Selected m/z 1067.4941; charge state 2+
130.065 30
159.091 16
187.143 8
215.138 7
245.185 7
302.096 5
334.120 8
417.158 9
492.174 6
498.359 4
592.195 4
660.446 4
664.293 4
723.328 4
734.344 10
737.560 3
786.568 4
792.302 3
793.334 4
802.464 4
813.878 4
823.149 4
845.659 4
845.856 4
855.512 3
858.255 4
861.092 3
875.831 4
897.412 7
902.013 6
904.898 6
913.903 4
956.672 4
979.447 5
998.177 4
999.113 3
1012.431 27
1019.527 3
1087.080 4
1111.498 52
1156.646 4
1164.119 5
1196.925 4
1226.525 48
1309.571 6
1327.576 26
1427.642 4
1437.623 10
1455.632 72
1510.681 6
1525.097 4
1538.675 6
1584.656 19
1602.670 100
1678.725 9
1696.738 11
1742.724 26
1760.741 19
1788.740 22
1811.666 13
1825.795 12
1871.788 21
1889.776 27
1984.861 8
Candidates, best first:
- ADDLYRYDVDTQM[Oxidation]WTIL: 0.99
Modified residues: oxidation on M13; Elemental formula: C95H140N22O32S; Calculated mass: 2132.9725 Da; Share of listed intensity explained: 71%; Cleavages seen: 11 of 16; From protein: Attractin (ATRN, A0AAA9TUV1); Residues: 673-689; Taxon: Bos taurus; Precursor neutral mass: 2132.974 Da; Order taken from the database: A1-D3, L4-R6
Matched peaks: 159.091 Imm-W | 187.143 internal TI-28 | 215.138 internal TI | 245.185 y2 | 302.096 b3 | 334.120 internal M[Oxidation]W | 492.174 internal DTQM[Oxidation] | 664.293 b11^2 | 734.344 b6 | 793.334 b13-17^2 | 897.412 b7 | 1012.431 b8 | 1111.498 b9 | 1226.525 b10 | 1309.571 b11-18 | 1327.576 b11 | 1427.642 a12 | 1437.623 b12-18 | 1455.632 b12 | 1538.675 b13-64 | 1584.656 b13-18 | 1602.670 b13 | 1760.741 a14 | 1788.740 b14 | 1825.795 b15-64 | 1871.788 b15-18 | 1889.776 b15 | 1984.861 b16-18

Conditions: Sample organism: Bos taurus. No protease was used to prepare these peptides.